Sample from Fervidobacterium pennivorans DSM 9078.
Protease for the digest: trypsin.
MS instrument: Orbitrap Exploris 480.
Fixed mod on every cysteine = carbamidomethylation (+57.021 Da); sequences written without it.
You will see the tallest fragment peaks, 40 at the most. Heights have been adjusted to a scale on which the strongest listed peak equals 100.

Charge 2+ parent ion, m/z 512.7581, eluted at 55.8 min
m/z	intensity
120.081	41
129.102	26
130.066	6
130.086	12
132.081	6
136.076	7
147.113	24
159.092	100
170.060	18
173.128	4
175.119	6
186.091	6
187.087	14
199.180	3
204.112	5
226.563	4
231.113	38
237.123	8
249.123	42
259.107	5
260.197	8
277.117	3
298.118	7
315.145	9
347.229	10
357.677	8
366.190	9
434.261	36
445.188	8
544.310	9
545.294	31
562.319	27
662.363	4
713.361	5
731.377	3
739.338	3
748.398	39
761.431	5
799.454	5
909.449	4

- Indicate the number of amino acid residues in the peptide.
  Peptide length = 8 residues.

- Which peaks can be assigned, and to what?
  147.11 y1 +K, 260.20 y2 +L, 347.23 y3 +S, 434.26 y4 +S, 562.32 y5 +Q, 748.40 y6 +W, 277.12 b2 +EF, 129.10 y1-H2O, 130.09 y1-NH3, 544.31 y5-H2O, 545.29 y5-NH3, 731.38 y6-NH3, 366.19 y6-NH3++, 259.11 b2-H2O, 445.19 b3-H2O, 249.12 a2, 315.15 internal WQ, 120.08 immonium F, 159.09 immonium W

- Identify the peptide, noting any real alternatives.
  EFWQSSLK [0.99]

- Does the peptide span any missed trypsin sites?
  The peptide contains none.

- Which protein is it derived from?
  Oligoendopeptidase, pepF/M3 family (Ferpe_1906, H9UEL2), residues 566 to 573.

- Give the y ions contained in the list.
  y1, y2, y3, y4, y5 and y6.

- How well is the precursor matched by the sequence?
  The calculated m/z comes out at 512.7585, for an error of -0.9 ppm.